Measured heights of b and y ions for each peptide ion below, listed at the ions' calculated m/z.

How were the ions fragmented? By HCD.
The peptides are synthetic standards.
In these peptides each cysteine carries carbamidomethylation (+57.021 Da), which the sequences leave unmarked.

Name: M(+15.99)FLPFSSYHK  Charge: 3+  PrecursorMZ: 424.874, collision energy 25
147.1128=9 "y1"
224.1212=1 "y3(2+)"
267.6372=10 "y4(2+)"
284.1717=11 "y2"
295.1111=15 "b2"
311.1532=17 "y5(2+)"
384.6874=2 "y6(2+)"
408.1952=35 "b3"
433.2138=100 "y7(2+)"
447.2350=12 "y3"
489.7558=23 "y8(2+)"
505.2479=17 "b4"
534.2671=36 "y4"
563.2900=3 "y9(2+)"
621.2991=62 "y5"
652.3163=4 "b5"
768.3675=12 "y6"
865.4203=10 "y7"

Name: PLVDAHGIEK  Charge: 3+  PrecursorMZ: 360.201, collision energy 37
147.1128=67 "y1"
211.1441=63 "b2"
276.1554=33 "y2"
292.1635=26 "y5(2+)"
317.1714=24 "b6(2+)"
345.6821=17 "b7(2+)"
385.1956=10 "y7(2+)"
389.2395=10 "y3"
425.2395=23 "b4"
446.2609=100 "y4"
496.2766=12 "b5"
583.3198=32 "y5"
654.3569=16 "y6"
769.3839=39 "y7"

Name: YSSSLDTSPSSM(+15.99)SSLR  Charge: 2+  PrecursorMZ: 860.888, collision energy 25
175.1190=4 "y1"
251.1026=6 "b2"
288.2030=1 "y2"
338.1347=2 "b3"
375.2350=3 "y3"
425.1667=3 "b4"
440.7133=1 "y8(2+)"
462.2671=5 "y4"
484.2293=3 "y9(2+)"
538.2507=7 "b5"
592.2666=1 "y11(2+)"
609.3025=3 "y5"
648.8087=2 "y12(2+)"
653.2777=13 "b6"
692.3246=3 "y13(2+)"
696.3345=5 "y6"
735.8407=9 "y14(2+)"
754.3254=9 "b7"
779.3567=4 "y15(2+)"
783.3665=4 "y7"
841.3574=10 "b8"
880.4193=100 "y8"
967.4513=47 "y9"
1025.4421=1 "b10"
1068.4990=34 "y10"
1183.5260=56 "y11"
1296.6100=14 "y12"
1383.6421=7 "y13"
1470.6741=4 "y14"
1557.7061=1 "y15"